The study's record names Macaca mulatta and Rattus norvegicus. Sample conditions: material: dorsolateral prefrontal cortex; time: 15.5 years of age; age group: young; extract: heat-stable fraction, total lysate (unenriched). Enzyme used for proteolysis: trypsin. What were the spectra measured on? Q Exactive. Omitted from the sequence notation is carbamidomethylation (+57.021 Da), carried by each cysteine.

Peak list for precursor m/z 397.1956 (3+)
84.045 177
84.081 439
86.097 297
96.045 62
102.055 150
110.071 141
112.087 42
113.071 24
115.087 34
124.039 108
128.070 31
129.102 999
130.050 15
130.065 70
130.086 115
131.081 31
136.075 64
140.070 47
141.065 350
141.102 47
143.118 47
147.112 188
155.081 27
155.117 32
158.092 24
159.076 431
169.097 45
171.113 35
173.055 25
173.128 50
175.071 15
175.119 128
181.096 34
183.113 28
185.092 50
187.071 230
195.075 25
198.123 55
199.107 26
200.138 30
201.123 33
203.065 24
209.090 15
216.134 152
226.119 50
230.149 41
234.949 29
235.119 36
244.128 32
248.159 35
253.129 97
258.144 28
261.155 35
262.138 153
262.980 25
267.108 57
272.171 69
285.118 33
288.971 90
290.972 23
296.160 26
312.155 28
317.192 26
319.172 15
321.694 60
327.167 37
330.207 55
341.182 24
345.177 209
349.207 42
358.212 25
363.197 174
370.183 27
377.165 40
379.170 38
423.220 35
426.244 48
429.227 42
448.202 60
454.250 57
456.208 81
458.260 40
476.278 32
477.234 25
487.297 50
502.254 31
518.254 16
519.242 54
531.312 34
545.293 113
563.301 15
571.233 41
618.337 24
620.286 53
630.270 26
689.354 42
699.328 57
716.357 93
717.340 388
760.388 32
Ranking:
- GEASKPTAADN(+0.98)K (almost certain)
Theoretical neutral mass: 1188.5622 Da | Mass error: +2.3 ppm | Matched intensity: 47% | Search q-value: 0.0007 | Residues whose order the peaks leave open: G1-E2, A3-S4
Peak labels: y1-18 at 129.102, imm(K-17) at 84.081, a2 at 159.076, y7 at 717.340, b2 at 187.071, y1 at 147.112, imm(E-18) at 84.045, y2 at 262.138, imm(E) at 102.055, y1-17 at 130.086, b5-17 at 456.208, y4 at 448.202, y7-18 at 699.328, y5 at 519.242, y6 at 620.286, internal PTAADN(+0.98) at 571.233, y3 at 377.165, b7-18^2 at 327.167, y8^2 at 423.220, y2-18 at 244.128, y10^2 at 502.254, internal PTAA at 341.182